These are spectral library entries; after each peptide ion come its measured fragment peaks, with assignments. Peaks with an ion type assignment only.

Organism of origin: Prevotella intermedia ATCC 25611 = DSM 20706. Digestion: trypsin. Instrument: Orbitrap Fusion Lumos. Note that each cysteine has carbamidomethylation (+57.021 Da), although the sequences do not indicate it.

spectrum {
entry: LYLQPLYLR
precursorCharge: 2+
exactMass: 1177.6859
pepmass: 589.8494
mz        RA        Ion
-----------------------------
661.403   1000      y5+
249.160   543       a2+
902.545   458       y7+
277.155   454       b2+
789.461   265       y6+
136.075   242       immonium Y
86.096    128       immonium L/I
242.150   95        internal LQ
772.435   87        y6-NH3+
390.238   76        b3+
1065.606  75        y8+
331.205   68        y5++
175.119   56        y1+
405.213   43        internal YLQ
288.203   36        y2+
451.267   28        y3+
374.208   28        internal PLY
644.376   28        y5-NH3+
101.071   28        immonium Q
564.351   28        y4+
885.521   26        y7-NH3+
211.144   22        internal PL
434.240   17        y3-NH3+
487.291   14        internal PLYL
214.155   10        internal LQ-CO
}
Reliability: firm, 99%

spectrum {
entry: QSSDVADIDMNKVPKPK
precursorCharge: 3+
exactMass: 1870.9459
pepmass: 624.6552
mz        RA        Ion
-----------------------------
244.165   1000      y2+
678.370   950       y12++
618.985   706       prec-NH3+++
469.313   689       y4+
226.155   602       y2-H2O+
618.651   522       prec-H2O+++
401.130   512       b4-NH3+
129.102   338       y1-H2O+
642.851   336       y11++
685.277   312       b7-H2O+
585.338   287       y10++
568.380   275       y5+
728.405   234       y13++ isotope
913.387   230       b9-H2O+
828.932   224       y15++
810.518   224       y7+
1056.583  224       y9+
727.904   221       y13++
229.118   168       internal DI
216.098   166       b2+
872.446   160       y16++
147.113   151       y1+
696.475   135       y6+
669.364   129       y12-H2O++
941.558   126       y8+
528.796   123       y9++
400.146   122       b4-H2O+
199.071   120       b2-NH3+
188.103   116       a2+
785.417   113       y14++
471.283   113       y8++
499.215   111       b5-H2O+
201.123   109       internal DI-CO
198.087   107       b2-H2O+
500.199   95        b5-NH3+
693.320   95        b13-H2O++
570.252   89        b6-H2O+
}
Reliability: firm, 99%